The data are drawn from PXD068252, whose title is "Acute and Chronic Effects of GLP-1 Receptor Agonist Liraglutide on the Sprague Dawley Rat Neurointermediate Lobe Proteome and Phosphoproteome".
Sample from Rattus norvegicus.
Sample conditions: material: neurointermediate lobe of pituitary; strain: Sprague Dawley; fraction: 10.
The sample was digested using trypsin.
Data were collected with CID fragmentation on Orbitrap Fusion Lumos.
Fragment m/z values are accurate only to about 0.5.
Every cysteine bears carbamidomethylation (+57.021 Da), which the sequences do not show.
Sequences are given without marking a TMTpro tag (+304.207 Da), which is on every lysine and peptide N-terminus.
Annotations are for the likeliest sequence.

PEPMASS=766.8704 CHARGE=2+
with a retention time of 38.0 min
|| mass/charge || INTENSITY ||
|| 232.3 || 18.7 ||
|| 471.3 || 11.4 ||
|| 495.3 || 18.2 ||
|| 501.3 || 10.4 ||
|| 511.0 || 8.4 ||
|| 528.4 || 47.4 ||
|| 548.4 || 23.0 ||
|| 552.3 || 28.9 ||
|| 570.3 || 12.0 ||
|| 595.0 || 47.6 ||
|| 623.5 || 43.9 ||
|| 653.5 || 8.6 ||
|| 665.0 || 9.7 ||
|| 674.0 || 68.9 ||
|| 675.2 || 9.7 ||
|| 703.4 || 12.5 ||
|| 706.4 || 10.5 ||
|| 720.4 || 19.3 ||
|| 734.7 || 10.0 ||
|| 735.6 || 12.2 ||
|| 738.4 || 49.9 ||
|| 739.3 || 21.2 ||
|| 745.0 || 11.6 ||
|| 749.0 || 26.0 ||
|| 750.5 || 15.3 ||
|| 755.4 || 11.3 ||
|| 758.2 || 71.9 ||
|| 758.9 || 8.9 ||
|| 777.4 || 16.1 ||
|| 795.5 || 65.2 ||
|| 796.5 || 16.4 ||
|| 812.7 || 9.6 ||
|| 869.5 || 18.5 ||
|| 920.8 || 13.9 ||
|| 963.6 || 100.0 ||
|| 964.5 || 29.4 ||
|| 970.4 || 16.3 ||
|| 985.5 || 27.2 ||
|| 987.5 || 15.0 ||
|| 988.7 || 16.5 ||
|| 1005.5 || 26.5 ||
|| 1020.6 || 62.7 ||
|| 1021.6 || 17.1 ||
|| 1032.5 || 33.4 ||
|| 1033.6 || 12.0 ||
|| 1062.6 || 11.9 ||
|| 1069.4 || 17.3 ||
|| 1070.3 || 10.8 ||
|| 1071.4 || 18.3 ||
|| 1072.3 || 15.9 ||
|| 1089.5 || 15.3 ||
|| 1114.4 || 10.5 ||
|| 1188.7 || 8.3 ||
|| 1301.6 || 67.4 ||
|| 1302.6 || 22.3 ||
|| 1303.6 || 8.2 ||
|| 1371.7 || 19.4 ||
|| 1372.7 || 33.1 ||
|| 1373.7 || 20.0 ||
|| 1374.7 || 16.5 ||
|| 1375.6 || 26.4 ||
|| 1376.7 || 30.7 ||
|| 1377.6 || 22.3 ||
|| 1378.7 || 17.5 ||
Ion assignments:
y2 +GR 232.3
y5 +GPD 501.3
y9 985.5
y10 +E 1114.4
b2 +NE 548.4
b4 +GT 706.4
b5 +Y 869.5
b6 +Y 1032.5
b7 +G 1089.5
b9 +PD 1301.6
b7-H2O 1071.4
parent-H2O^2+ 758.2
b6 M+1 1033.6
b9 M+1 1302.6
Candidate sequences:
- NEGTYYGPDGR: 99%
Modified residues: only the fixed ones
Elemental formula: C60[13C]7H98N16[15N]2O23
Calculated mass: 1531.7228 Da
Error: +2.3 ppm
Matched intensity: 23%
Backbone bonds with an ion: 7 of 10
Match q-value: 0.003
Source protein: Ceruloplasmin (Cp, P13635)
Protein positions: 485-495
Measured neutral mass: 1531.726 Da
Residues whose order the peaks leave open: G3-T4, P8-D9, G10-R11